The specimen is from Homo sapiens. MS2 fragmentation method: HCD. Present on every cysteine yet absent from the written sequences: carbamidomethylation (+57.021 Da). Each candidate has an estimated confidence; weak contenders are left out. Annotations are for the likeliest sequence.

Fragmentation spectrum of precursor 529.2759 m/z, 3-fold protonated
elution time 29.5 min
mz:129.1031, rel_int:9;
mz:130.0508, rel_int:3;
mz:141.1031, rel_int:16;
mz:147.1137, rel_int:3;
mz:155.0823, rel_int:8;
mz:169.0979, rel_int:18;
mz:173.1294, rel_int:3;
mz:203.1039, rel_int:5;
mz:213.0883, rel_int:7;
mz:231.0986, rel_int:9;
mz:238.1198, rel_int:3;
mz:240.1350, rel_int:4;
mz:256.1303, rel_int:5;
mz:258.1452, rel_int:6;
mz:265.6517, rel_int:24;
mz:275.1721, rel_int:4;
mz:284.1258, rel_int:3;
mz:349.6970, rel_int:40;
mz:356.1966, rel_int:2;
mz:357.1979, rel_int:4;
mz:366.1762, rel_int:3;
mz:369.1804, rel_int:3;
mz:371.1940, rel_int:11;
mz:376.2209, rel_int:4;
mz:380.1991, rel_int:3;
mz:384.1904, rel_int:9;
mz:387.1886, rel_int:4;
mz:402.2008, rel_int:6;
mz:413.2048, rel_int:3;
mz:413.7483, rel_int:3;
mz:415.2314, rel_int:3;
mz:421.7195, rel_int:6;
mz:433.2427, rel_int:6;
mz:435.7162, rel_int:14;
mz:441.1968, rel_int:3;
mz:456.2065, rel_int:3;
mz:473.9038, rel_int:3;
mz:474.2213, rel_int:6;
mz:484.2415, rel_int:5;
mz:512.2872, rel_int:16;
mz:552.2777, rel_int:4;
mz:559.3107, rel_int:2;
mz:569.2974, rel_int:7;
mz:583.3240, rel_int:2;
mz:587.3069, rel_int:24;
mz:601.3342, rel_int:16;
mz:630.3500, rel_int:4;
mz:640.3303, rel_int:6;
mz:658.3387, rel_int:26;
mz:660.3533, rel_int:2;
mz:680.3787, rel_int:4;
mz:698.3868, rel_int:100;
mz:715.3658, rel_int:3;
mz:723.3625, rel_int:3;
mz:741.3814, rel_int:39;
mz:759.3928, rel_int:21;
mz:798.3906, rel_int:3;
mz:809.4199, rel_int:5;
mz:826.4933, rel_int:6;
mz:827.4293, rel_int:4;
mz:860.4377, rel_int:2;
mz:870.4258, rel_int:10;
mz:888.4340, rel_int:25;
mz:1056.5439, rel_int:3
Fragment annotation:
mz,ion
698.3868,y7
349.6970,y7(2+)
741.3814,b7-18
658.3387,b6
888.4340,b8
587.3069,b5
265.6517,y5(2+)
759.3928,b7
169.0979,int. PA
601.3342,y6
141.1031,int. PA-28
512.2872,y5-18
435.7162,b8-18(2+)
371.1940,b7-18(2+)
870.4258,b8-18
231.0986,int. TE
129.1031,y1-18
384.1904,int. PGTQ
155.0823,int. PG
569.2974,b5-18
213.0883,int. TE-18
433.2427,y4
474.2213,b4
258.1452,b2
640.3303,b6-18
484.2415,b9-18(2+)
809.4199,y8-18
256.1303,int. PGT
203.1039,int. TE-28
680.3787,y7-18
240.1350,b2-18
827.4293,y8
552.2777,int. PAPGTQ
630.3500,a6
376.2209,y3
387.1886,b3
275.1721,y2
147.1137,y1
238.1198,int. PGT-18
456.2065,b4-18
380.1991,b7(2+)
369.1804,b3-18
415.2314,y4-18
559.3107,a5
860.4377,a8
583.3240,y6-18
Sequence: KEESLATEPAPGTQK
Probability: 99%
Lower-ranked matches: none close
Molecular formula: C67H112N18O26
Calculated monoisotopic mass: 1584.7995 Da
Precursor mass error: +4.0 ppm
Observed mass: 1584.806 Da